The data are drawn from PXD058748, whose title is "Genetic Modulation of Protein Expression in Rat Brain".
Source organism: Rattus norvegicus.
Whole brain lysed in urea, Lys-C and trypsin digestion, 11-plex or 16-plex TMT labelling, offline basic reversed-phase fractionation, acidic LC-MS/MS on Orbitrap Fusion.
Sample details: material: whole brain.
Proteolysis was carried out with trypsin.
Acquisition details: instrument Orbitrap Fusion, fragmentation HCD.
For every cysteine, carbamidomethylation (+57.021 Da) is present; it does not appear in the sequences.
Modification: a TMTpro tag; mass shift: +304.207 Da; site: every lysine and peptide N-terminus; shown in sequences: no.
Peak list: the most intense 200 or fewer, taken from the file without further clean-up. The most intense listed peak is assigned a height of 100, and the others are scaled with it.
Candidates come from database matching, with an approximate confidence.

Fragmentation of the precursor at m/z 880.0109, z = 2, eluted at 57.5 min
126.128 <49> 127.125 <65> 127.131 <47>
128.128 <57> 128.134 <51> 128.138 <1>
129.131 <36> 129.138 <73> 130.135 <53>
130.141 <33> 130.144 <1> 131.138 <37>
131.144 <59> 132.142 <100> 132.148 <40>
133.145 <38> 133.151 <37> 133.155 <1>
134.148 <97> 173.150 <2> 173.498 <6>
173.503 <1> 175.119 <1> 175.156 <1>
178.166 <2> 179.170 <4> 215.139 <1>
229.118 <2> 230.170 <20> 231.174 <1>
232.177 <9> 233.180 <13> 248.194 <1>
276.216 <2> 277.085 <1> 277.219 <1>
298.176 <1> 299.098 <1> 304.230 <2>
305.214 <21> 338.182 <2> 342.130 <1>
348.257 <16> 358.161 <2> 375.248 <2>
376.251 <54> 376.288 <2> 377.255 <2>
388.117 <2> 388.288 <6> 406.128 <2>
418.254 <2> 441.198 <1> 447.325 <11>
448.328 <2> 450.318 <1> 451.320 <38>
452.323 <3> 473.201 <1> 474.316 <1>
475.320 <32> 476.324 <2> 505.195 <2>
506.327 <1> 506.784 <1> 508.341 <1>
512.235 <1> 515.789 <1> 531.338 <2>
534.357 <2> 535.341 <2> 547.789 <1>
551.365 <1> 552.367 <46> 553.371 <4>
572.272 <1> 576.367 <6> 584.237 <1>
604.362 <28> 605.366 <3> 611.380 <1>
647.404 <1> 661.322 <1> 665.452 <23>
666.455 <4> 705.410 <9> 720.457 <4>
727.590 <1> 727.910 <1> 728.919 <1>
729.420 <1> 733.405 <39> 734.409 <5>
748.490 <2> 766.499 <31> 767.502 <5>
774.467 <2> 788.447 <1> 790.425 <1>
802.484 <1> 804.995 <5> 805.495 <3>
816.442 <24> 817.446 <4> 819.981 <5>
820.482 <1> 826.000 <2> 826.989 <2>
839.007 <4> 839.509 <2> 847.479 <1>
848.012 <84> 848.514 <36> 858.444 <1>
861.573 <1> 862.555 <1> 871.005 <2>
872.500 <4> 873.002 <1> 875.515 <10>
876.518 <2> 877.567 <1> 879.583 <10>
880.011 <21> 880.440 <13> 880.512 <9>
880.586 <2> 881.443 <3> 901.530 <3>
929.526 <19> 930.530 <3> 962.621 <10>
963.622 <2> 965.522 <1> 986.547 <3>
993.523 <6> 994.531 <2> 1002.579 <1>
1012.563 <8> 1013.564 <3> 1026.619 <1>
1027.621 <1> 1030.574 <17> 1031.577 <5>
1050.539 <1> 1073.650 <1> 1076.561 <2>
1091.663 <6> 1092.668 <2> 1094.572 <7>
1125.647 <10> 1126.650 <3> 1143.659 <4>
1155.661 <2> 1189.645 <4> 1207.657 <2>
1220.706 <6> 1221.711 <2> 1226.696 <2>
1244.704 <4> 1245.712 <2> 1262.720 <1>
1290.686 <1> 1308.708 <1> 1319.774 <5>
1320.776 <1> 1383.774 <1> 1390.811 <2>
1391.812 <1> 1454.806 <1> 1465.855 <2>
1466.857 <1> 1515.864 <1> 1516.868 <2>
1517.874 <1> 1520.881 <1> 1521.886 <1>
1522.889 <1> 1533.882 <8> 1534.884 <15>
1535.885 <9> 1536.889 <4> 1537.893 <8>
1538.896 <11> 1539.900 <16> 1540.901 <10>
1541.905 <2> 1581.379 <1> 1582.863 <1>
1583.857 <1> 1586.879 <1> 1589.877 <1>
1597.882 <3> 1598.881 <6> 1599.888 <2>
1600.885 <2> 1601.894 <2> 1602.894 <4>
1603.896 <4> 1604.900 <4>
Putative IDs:
- AVEEM(ox)ITITK: confident
Modifications: oxidation on M5
Calculated monoisotopic mass: 1758.0094 Da
Error: -1.2 ppm
Intensity explained: 81%
Backbone bonds with an ion: 8 of 9
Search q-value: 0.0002
Species: Rattus norvegicus
Identified fragments: y1 (451.320), y2 (552.367), y3 (665.452), y4 (766.499), y6 (1026.619), y7 (1155.661), y9 (1383.774), b1 (376.251), b2 (475.320), b3 (604.362), b4 (733.405), b6 (993.523), b7 (1094.572), b8 (1207.657), b9 (1308.708), y2-H2O (534.357), y2-NH3 (535.341), y4-H2O (748.490), y5-H2O (861.573), y5-NH3 (862.555), y6-CH4SO (962.621), y7-CH4SO (1091.663), y8-CH4SO (1220.706), y9-CH4SO (1319.774), b5-CH4SO (816.442), b6-CH4SO (929.526), b7-CH4SO (1030.574), b7-H2O (1076.561), b8-CH4SO (1143.659), b8-H2O (1189.645), b9-CH4SO (1244.704), b9-H2O (1290.686), a1 (348.257), a2 (447.325), a3 (576.367), a4 (705.410), precursor-CH4SO^2 (848.012), precursor-H2O^2 (871.005), precursor^2 (880.011), int(IT) (215.139), int(VE) (229.118), int(EM(ox)) (277.085), int(VEE) (358.161), int(EEM(ox)-H2O) (388.117), int(EEM(ox)) (406.128), int(VEEM(ox)) (505.195), cleaved tag (305.214), reporter (126.128), reporter (127.125), reporter (127.131), reporter (128.128), reporter (128.134), reporter (128.138), reporter (129.131), reporter (129.138), reporter (130.135), reporter (130.141), reporter (130.144), reporter (131.138), reporter (131.144), reporter (132.142), reporter (132.148), reporter (133.145), reporter (133.151), reporter (133.155), reporter (134.148), b1 isotope (377.255), a2 isotope (448.328), y1 isotope (452.323), b2 isotope (476.324), y2 isotope (553.371), b3 isotope (605.366), y3 isotope (666.455), b4 isotope (734.409), y4 isotope (767.502), b5-CH4SO isotope (817.446), precursor-CH4SO^2 isotope (848.514), precursor^2 isotope (880.512), b6-CH4SO isotope (930.530), y6-CH4SO isotope (963.622), b6 isotope (994.531), y6 isotope (1027.621), b7-CH4SO isotope (1031.577), y7-CH4SO isotope (1092.668), y8-CH4SO isotope (1221.711), b9-CH4SO isotope (1245.712), y9-CH4SO isotope (1320.776)